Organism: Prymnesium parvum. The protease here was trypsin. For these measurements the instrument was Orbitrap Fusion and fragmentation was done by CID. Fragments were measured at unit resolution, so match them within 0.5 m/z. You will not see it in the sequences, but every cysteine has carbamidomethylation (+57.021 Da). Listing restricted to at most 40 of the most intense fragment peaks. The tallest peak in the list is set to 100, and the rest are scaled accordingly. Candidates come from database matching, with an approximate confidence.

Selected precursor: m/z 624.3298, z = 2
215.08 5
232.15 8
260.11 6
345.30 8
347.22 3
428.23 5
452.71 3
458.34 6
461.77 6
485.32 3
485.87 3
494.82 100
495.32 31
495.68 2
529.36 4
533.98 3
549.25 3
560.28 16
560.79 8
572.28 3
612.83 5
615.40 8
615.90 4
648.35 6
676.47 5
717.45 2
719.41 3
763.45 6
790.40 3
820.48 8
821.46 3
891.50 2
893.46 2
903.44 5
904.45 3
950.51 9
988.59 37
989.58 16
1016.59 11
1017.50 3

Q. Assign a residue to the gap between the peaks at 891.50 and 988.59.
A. Delta = 97.09; match: proline (P) (residue mass 97.05).

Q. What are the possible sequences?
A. GAMPAGSFALIGR
Match probability: 99%

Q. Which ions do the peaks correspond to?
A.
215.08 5 y2-NH3
232.15 8 y2 or a3
260.11 6 b3
345.30 8 y3
347.22 3 n/a
428.23 5 b5
452.71 3 n/a
458.34 6 y4
461.77 6 n/a
485.32 3 b6
485.87 3 n/a
494.82 100 y10²⁺
495.32 31 n/a
495.68 2 n/a
529.36 4 y5
533.98 3 n/a
549.25 3 n/a
560.28 16 y11²⁺
560.79 8 n/a
572.28 3 b7
612.83 5 n/a
615.40 8 precursor-H2O²⁺
615.90 4 n/a
648.35 6 n/a
676.47 5 y6
717.45 2 n/a
719.41 3 b8
763.45 6 y7
790.40 3 b9
820.48 8 y8
821.46 3 y8 isotope
891.50 2 y9
893.46 2 n/a
903.44 5 b10
904.45 3 b10 isotope
950.51 9 n/a
988.59 37 y10
989.58 16 y10 isotope
1016.59 11 b11
1017.50 3 b11 isotope

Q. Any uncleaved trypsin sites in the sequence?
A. There are none.

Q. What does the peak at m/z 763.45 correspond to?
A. m/z 763.45 is identified as y7, representing the last 7 residues (SFALIGR), charge 1+.

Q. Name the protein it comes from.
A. Enoyl reductase (ER) domain-containing protein (AB1Y20_020016, A0AB34JWU6), residues 279 to 291.